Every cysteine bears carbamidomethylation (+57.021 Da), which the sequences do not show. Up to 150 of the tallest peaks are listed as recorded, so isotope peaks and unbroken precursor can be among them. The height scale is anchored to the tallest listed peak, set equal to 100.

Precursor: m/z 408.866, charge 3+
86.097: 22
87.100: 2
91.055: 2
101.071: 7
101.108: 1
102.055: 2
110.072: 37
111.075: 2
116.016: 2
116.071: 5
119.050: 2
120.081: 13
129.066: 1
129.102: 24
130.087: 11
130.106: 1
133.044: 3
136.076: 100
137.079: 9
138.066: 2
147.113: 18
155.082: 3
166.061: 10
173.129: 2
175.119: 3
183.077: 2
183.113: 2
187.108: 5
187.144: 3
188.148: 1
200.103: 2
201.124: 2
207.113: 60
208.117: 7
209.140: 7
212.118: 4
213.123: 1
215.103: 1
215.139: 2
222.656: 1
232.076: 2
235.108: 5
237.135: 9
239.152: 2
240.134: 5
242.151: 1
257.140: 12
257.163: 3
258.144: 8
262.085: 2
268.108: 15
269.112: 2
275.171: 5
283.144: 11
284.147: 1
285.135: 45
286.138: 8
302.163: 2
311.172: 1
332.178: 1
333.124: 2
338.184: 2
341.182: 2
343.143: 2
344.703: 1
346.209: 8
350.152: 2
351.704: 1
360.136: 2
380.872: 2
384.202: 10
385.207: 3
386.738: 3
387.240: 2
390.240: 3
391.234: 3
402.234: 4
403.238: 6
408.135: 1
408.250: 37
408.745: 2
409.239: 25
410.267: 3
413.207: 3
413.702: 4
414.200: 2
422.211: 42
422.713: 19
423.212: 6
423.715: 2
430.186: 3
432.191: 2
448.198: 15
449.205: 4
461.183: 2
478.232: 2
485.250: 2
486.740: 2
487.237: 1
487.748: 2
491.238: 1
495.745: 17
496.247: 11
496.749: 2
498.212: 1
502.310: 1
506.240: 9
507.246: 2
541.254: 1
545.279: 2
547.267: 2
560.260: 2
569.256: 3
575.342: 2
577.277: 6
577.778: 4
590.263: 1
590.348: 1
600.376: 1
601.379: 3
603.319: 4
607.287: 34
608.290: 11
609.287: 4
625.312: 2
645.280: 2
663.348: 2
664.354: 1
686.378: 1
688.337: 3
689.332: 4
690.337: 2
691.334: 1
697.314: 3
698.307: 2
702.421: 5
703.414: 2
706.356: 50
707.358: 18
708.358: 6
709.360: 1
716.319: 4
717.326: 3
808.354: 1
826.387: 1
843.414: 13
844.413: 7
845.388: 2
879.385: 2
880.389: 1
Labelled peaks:
| m/z | ion |
|---|---|
| 147.113 | y1+ |
| 275.171 | y2+ |
| 346.209 | y3+ |
| 506.240 | y4+ |
| 607.287 | y5+ |
| 706.356 | y6+ |
| 843.414 | y7+ |
| 422.211 | y7++ |
| 495.745 | y8++ |
| 577.277 | y9++ |
| 235.108 | b2+ |
| 879.385 | b7+ |
| 129.102 | y1-H2O+ |
| 130.087 | y1-NH3+ |
| 257.163 | y2-H2O+ |
| 590.263 | y5-NH3+ |
| 689.332 | y6-NH3+ |
| 826.387 | y7-NH3+ |
| 413.207 | y7-H2O++ |
| 413.702 | y7-NH3++ |
| 486.740 | y8-H2O++ |
| 207.113 | a2+ |
| 173.129 | internal VT-CO |
| 183.113 | internal VT-H2O |
| 200.103 | internal AQ |
| 201.124 | internal VT |
| 209.140 | internal HV-CO |
| 232.076 | internal CA |
| 237.135 | internal HV |
| 257.140 | internal FH-CO |
| 262.085 | internal TC |
| 285.135 | internal FH |
| 333.124 | internal TCA |
| 338.184 | internal HVT |
| 360.136 | internal CAQ |
| 384.202 | internal FHV |
| 432.191 | internal VTCA |
| 448.198 | internal YFH |
| 461.183 | internal TCAQ |
| 485.250 | internal FHVT |
| 498.212 | internal HVTC |
| 547.267 | internal YFHV |
| 101.071 | Q immonium |
| 101.108 | K immonium |
| 110.072 | H immonium |
| 120.081 | F immonium |
| 133.044 | C(cam) immonium |
| 136.076 | Y immonium |
| 111.075 | H immonium isotope |
| 130.106 | y1-H2O+ isotope |
| 137.079 | Y immonium isotope |
| 208.117 | a2+ isotope |
| 286.138 | internal FH isotope |
| 385.207 | internal FHV isotope |
| 414.200 | y7-NH3++ isotope |
| 422.713 | y7++ isotope |
| 423.212 | y7++ 2nd isotope |
| 423.715 | y7++ 3rd isotope |
| 449.205 | internal YFH isotope |
| 487.237 | y8-H2O++ isotope |
| 496.247 | y8++ isotope |
| 496.749 | y8++ 2nd isotope |
| 507.246 | y4+ isotope |
| 577.778 | y9++ isotope |
| 608.290 | y5+ isotope |
| 690.337 | y6-NH3+ isotope |
| 691.334 | y6-NH3+ 2nd isotope |
| 707.358 | y6+ isotope |
| 708.358 | y6+ 2nd isotope |
| 709.360 | y6+ 3rd isotope |
| 844.413 | y7+ isotope |
| 880.389 | b7+ isotope |
Proposed peptides:
#1 AYFHVTCAQK, probability 99%
Molecular formula: C55H81N15O15S; Calculated monoisotopic mass: 1223.5757 Da; Explained intensity: 72%; Species: Homo sapiens; Stretches of unproven order: none

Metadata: The sample originates from Homo sapiens. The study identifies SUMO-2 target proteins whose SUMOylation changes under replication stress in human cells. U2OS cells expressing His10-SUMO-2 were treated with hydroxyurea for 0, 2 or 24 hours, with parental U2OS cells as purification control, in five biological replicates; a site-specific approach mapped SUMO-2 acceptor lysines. Experimental condition: strain: U2OS; treatment: hydroxyurea; time: 2 h; extract: His10-SUMO-2 conjugate purification (denaturing). Digested with trypsin. Peptides were fragmented with HCD.